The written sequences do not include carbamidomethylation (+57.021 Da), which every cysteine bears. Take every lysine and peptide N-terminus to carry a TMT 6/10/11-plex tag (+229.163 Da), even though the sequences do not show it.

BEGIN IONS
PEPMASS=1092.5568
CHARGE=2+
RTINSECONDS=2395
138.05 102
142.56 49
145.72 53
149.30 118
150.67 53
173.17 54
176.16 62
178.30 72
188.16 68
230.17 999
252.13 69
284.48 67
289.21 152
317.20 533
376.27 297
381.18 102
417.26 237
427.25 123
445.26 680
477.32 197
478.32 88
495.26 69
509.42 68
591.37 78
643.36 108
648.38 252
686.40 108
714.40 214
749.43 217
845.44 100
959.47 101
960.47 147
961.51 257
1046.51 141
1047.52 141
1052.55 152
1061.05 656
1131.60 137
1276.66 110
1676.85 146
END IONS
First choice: SQPTAMNSIM(+15.99)ETGNTK (prob. 0.99)
Elemental formula: C84[13C]8H156N22[15N]2O32S2
Monoisotopic mass: 2183.0968 Da
Intensity explained: 63%
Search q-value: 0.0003
Neutral mass: 2183.099 Da
What each peak is: y1 +K = 376.27; y2 +T = 477.32; y3 +N = 591.37; y4 +G = 648.38; y5 +T = 749.43; b1 +S = 317.20; b2 +Q = 445.26; b4 +PT = 643.36; b5 +A = 714.40; b6 +M = 845.44; b7 +N = 959.47; b8 +S = 1046.51; b2-H2O = 427.25; a1 = 289.21; a2 = 417.26; a5 = 686.40; tag ion = 230.17; b8 13C = 1047.52

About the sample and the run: Organisms in this study: Homo sapiens and Mus musculus. The study identifies ubiquitination substrates of the E3 ligase TRIM2 with ubiquitin-specific proximity labelling and TMT proteomics in transfected HEK293-T cells, maps TMEM106B ubiquitination sites and interactors, and profiles the full proteome of wild type versus TRIM2/TRIM3 double knockout mouse stem cell-derived neurons. The sample: method: TMT isobaric labelling, high pH reversed-phase fractionation, nanoLC-MS/MS DDA; fraction: fraction 11. Proteins were digested with trypsin. Dissociation method: HCD.